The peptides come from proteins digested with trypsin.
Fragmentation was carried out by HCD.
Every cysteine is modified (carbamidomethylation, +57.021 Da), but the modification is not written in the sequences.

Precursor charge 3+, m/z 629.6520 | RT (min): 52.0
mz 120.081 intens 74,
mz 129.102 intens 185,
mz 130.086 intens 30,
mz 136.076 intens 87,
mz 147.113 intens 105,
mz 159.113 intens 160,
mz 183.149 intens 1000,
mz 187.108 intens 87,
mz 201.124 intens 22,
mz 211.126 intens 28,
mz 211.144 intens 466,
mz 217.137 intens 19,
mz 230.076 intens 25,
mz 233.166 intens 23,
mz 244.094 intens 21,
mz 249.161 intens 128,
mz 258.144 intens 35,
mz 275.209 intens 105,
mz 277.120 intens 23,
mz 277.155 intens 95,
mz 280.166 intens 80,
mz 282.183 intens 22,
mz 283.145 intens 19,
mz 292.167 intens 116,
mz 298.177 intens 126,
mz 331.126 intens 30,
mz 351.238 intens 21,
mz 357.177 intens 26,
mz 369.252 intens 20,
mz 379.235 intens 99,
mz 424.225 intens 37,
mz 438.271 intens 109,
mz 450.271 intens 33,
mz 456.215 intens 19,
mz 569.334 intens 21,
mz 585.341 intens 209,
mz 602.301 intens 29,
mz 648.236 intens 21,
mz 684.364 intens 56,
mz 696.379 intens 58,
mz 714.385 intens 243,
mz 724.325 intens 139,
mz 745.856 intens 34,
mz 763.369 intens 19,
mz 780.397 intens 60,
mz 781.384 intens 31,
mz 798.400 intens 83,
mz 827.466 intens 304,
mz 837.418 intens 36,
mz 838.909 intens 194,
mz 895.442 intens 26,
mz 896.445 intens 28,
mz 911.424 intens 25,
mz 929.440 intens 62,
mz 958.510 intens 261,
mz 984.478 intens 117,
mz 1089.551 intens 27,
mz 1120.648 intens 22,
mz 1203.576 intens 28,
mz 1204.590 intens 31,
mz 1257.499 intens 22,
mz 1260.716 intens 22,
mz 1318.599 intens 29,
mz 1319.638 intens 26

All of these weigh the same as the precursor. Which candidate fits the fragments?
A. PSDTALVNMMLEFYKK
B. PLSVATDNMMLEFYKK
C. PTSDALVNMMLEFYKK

B, which is PLSVATDNMMLEFYKK. Matched fragment ions of the b and y series: 14 for A, 18 for B and 14 for C.

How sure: firm
Fragment ions:
a2	183.149
b2	211.144
y6	827.466
y7	958.510
y5	714.385
y4	585.341
y14^2	838.909
y1-H2O	129.102
SV-CO internal	159.113
b3	298.177
YK internal	292.167
y3	438.271
y1	147.113
y2	275.209
b4-H2O	379.235
imm. Y	136.076
SV internal	187.108
b8	798.400
b3-H2O	280.166
imm. F	120.081
b9	929.440
b8-H2O	780.397
y5-H2O	696.379
b7	684.364
SVA internal	258.144
y12^2	745.856
b5-H2O	450.271
TDN internal	331.126
y1-NH3	130.086
y9^2	602.301
y3-NH3^2	211.126
y8	1089.551
y15^2	895.442
b9-H2O	911.424
DN internal	230.076
EF internal	277.120
LS internal	201.124
b6	569.334